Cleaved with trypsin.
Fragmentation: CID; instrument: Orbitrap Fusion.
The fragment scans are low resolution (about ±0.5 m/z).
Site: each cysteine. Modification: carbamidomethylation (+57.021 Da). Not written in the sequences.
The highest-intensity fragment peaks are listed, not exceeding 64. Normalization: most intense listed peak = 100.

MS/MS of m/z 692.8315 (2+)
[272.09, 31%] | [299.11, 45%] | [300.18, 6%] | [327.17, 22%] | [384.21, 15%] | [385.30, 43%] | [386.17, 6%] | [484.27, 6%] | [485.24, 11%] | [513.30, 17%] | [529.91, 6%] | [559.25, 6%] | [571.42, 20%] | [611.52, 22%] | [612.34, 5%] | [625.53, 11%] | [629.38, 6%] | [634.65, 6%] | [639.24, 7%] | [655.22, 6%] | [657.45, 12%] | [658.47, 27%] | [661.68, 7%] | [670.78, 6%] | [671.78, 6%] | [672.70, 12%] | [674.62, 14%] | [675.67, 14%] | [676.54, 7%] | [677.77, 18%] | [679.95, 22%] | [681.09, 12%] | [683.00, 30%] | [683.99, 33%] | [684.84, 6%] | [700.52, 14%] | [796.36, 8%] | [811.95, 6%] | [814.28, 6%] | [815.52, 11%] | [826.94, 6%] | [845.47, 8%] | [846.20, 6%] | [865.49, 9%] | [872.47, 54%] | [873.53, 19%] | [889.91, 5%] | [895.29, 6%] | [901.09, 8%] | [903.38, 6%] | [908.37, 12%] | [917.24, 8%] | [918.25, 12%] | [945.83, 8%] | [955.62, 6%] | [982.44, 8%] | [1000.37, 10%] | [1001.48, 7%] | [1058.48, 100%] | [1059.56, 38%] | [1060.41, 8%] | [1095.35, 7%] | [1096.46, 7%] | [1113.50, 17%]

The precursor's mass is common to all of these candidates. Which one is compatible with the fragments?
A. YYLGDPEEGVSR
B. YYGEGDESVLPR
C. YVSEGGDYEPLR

Result: B, YYGEGDESVLPR.

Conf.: confident, 99%
Fragment matches: 272.09 y2, 299.11 a2, 327.17 b2, 384.21 b3, 385.30 y3, 386.17 y3 isotope, 484.27 y4, 485.24 a4, 513.30 b4, 529.91 y10^2, 571.42 y5, 611.52 y11^2, 683.99 precursor-H2O^2, 700.52 y6, 796.36 b7-H2O, 814.28 b7, 815.52 y7, 872.47 y8, 873.53 y8 isotope, 982.44 b9-H2O, 1000.37 b9, 1058.48 y10, 1059.56 y10 isotope, 1096.46 b10-NH3, 1113.50 b10